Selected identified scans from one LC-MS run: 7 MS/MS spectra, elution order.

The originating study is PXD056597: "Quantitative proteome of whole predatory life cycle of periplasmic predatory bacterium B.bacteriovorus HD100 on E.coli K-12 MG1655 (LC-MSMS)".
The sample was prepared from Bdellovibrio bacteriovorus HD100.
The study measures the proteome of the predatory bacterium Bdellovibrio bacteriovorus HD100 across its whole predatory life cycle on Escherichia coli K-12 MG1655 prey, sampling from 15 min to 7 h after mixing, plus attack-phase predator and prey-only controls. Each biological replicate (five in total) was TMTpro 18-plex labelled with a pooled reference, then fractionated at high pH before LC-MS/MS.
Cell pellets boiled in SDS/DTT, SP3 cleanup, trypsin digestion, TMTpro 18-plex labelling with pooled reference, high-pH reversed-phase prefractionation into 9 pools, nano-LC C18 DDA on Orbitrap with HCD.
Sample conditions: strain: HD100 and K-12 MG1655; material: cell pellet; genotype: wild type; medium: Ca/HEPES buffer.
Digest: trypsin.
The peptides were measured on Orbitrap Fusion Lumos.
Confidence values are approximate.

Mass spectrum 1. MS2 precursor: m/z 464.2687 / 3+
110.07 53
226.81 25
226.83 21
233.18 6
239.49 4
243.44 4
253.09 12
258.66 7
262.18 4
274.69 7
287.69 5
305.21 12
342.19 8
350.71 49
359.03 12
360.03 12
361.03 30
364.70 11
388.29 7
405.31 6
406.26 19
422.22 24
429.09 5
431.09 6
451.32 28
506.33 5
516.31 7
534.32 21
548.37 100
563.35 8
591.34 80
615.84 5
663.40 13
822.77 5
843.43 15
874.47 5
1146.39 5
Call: (tmtpro)-TQGHDPK(tmtpro)
Match confidence: confident
Runners-up: none
PTMs: a TMTpro tag on the N-terminus and a TMTpro tag on K7 | Precursor mass error: -1.4 ppm
Interpreted peaks:
y_2 548.37
b_3 591.34
immonium H 110.07
y_1 451.32
b_5^2+ 422.22
b_2 534.32
b_1 406.26
b_5 843.43
y_3 663.40
internal HD 253.09
whole tag 305.21
b_4^2+ 364.70
a_3 563.35
y_2^2+ 274.69
b_2-18 516.31
a_2 506.33

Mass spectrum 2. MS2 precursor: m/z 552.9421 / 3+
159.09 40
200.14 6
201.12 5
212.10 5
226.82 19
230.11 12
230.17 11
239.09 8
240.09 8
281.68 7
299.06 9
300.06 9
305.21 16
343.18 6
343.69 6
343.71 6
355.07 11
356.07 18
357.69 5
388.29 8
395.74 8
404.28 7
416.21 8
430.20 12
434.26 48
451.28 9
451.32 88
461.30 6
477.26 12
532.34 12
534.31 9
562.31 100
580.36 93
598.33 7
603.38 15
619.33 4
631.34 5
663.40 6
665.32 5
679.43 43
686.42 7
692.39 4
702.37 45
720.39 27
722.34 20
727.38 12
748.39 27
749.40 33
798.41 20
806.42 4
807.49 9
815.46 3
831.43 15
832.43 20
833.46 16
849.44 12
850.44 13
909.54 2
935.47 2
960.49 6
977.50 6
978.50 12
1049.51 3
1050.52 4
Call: (tmtpro)-GDMGGHAEYFLR
Match confidence: fairly confident
Runners-up: none
PTMs: a TMTpro tag on the N-terminus | Precursor mass error: -0.4 ppm
Interpreted peaks:
y_6 798.41
b_5 722.34
whole tag 305.21
b_6^2+ 430.20
y_5 727.38
b_2 477.26
y_4 598.33
b_4 665.32
y_9 1049.51
y_7 935.47
Likely co-fragmented peptide: (tmtpro)-EQWTQVEK(tmtpro) [z=3] - y_1 451.32, b_2 562.31, y_2 580.36, y_3 679.43, b_3 748.39, y_4 807.49, b_4 849.44, b_5 977.50

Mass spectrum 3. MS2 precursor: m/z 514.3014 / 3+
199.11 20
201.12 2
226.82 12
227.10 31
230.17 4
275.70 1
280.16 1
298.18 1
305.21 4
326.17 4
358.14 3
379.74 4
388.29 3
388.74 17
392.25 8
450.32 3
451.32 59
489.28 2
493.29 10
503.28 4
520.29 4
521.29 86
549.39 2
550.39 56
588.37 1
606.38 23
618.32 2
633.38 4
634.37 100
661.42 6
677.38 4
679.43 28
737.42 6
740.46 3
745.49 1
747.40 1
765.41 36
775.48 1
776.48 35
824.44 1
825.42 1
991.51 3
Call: (tmtpro)-SEIMPEVK(tmtpro)
Match confidence: confident
Runners-up: none
PTMs: a TMTpro tag on the N-terminus and a TMTpro tag on K8 | Precursor mass error: -0.3 ppm
Interpreted peaks:
b_3 634.37
b_2 521.29
y_1 451.32
y_2 550.39
b_4 765.41
y_4 776.48
internal PE 227.10
y_3 679.43
a_3 606.38
internal PE-28 199.11
y_4^2+ 388.74
a_2 493.29
b_1 392.25
a_4 737.42
y_3-18 661.42
y_4-18^2+ 379.74
whole tag 305.21
b_2-18 503.28
internal PEV 326.17
b_6 991.51
internal MPE 358.14
b_4-18 747.40
y_2^2+ 275.70

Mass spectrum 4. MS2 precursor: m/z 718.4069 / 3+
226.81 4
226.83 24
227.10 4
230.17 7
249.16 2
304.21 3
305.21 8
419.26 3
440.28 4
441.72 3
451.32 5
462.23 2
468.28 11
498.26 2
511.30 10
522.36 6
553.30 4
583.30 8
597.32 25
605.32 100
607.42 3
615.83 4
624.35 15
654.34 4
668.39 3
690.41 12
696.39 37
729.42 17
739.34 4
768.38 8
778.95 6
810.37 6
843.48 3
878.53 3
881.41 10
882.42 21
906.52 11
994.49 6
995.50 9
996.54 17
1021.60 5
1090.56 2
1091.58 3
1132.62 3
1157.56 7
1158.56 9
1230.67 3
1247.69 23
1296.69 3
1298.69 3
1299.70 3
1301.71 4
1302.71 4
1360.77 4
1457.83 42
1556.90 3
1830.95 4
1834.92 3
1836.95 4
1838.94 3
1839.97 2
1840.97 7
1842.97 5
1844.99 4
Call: (tmtpro)-YEVPLPEVGEEK(tmtpro)R
Match confidence: confident
Runners-up: none
PTMs: a TMTpro tag on the N-terminus and a TMTpro tag on K12 | Precursor mass error: -1.7 ppm
Interpreted peaks:
y_10 1457.83
b_3 696.39
b_2 597.32
y_8 1247.69
y_10^2+ 729.42
y_8^2+ 624.35
b_5 906.52
b_1 468.28
y_6^2+ 511.30
whole tag 305.21
y_11^2+ 778.95
y_6 1021.60
internal PE 227.10
a_1 440.28
y_8-17^2+ 615.83
y_9 1360.77
y_11 1556.90
y_2 607.42
y_2^2+ 304.21
a_3 668.39
b_7 1132.62
y_12^2+ 843.48
y_8-17 1230.67
a_5 878.53
Likely co-fragmented peptide: (tmtpro)-YDANNIYLAANYGETR [z=3] - y_4 462.23, b_2 583.30, b_3 654.34, y_6 739.34, b_4 768.38, y_7 810.37, y_8 881.41, b_5 882.42, y_9 994.49, y_10 1157.56

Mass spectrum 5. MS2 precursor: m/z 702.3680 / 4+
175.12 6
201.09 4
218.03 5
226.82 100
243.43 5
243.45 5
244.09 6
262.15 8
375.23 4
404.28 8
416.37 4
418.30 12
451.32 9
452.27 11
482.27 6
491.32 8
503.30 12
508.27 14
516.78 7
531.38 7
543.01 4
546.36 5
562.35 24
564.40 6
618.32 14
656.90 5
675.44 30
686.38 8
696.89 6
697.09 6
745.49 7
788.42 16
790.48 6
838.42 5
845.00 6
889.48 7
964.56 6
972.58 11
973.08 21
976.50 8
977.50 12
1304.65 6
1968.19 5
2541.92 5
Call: (tmtpro)-VSALNNEIAQASAEQSTGIDQISR
Match confidence: confident
Runners-up: none
PTMs: a TMTpro tag on the N-terminus | Precursor mass error: -0.0 ppm
Interpreted peaks:
b_4 675.44
b_3 562.35
y_7 788.42
y_5 618.32
y_4 503.30
b_1 404.28
y_9 976.50
y_2 262.15
b_2 491.32
y_8 889.48
y_1 175.12
y_12 1304.65
y_3 375.23

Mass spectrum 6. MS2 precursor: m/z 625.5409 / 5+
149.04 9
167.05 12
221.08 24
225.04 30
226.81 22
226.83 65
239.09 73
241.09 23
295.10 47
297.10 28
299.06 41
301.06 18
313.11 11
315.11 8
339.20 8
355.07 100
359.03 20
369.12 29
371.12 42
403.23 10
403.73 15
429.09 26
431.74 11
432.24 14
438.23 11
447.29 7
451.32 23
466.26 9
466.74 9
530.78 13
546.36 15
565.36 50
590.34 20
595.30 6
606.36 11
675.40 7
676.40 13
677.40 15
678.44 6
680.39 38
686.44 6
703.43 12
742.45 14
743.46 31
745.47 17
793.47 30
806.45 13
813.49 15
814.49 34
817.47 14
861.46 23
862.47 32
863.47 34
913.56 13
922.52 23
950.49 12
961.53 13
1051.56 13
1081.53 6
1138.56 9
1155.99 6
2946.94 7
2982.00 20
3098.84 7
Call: (tmtpro)-VADLNNEISAASAEQTTGIQQINK(tmtpro)
Match confidence: fairly confident
Runners-up: none
PTMs: a TMTpro tag on the N-terminus and a TMTpro tag on K24 | Precursor mass error: -0.8 ppm
Interpreted peaks:
y_2 565.36
y_1 451.32
y_13^2+ 861.46
b_3 590.34
b_5 817.47
b_4 703.43
y_3 678.44

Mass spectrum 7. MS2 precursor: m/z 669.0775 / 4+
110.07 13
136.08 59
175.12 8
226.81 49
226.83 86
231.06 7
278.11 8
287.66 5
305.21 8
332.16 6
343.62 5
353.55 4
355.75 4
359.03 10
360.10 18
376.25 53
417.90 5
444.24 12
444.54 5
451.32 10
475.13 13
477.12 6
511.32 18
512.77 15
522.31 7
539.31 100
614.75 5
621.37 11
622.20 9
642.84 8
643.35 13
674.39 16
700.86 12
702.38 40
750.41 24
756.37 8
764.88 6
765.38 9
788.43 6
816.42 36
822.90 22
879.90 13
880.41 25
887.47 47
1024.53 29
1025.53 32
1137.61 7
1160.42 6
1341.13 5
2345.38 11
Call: (tmtpro)-AYYNVDDEDFIHHEVSLFR
Match confidence: confident
Runners-up: none
PTMs: a TMTpro tag on the N-terminus | Precursor mass error: -0.9 ppm
Interpreted peaks:
b_2 539.31
immonium Y 136.08
b_1 376.25
y_7 887.47
b_3 702.38
b_4 816.42
y_8 isotope 1025.53
y_8 1024.53
y_14^2+ isotope 880.41
y_6 750.41
a_2 511.32
internal DDE 360.10
a_3 674.39
y_8^2+ 512.77
y_14^2+ 879.90
internal DDED 475.13
immonium H 110.07
y_7^2+ 444.24
y_5 621.37
y_12^2+ isotope 765.38
y_1 175.12
y_10^2+ 642.84
whole tag 305.21
internal YN 278.11
y_12-17^2+ 756.37
y_4 522.31
y_9 1137.61
internal DD 231.06
a_4 788.43
y_12^2+ 764.88